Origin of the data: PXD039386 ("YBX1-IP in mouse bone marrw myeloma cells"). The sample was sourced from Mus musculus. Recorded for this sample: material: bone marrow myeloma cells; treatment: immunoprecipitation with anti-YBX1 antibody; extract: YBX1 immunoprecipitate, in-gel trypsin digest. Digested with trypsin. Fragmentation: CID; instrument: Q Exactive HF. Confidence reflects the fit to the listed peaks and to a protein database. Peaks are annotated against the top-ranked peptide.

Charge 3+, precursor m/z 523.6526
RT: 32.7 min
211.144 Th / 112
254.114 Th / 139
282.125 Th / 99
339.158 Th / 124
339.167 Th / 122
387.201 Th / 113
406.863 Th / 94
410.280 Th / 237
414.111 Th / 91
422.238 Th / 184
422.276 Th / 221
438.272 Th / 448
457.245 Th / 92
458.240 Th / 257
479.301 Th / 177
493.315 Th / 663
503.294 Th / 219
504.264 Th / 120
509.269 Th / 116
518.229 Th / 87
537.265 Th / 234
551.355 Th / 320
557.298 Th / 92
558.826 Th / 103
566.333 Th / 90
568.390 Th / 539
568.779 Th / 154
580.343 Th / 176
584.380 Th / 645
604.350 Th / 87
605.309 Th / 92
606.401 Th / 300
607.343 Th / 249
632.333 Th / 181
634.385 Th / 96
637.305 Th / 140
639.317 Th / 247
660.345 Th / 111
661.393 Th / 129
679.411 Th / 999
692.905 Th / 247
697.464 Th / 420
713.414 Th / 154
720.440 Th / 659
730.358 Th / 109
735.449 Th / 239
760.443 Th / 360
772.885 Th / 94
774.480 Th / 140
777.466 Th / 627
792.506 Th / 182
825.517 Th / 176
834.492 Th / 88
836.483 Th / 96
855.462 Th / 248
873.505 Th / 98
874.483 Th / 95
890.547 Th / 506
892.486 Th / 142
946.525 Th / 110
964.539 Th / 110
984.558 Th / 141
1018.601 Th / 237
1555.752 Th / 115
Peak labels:
422.276,y3
493.315,y4
606.401,y5
720.440,y6
777.466,y7
890.547,y8
1018.601,y9
735.449,y14++
438.272,b5
551.355,b6
679.411,b7
792.506,b8
760.443,y7-NH3
774.480,b8-H2O
946.525,b10-NH3
410.280,a5
Proposed peptides:
- VIS(-18.01)GVLQLGNIAFKK [strong, 85%]
Modified residues: dehydration on S3
Molecular formula: C74H125N19O18
Monoisotopic mass: 1567.9450 Da
Mass error: -5.7 ppm
Cleavages seen: 9 of 14
Protein match: Myosin-9 (Myh9, Q8VDD5)
Precursor neutral mass: 1567.936 Da
Order not fixed by the main ion series: I2-V5, F13-K15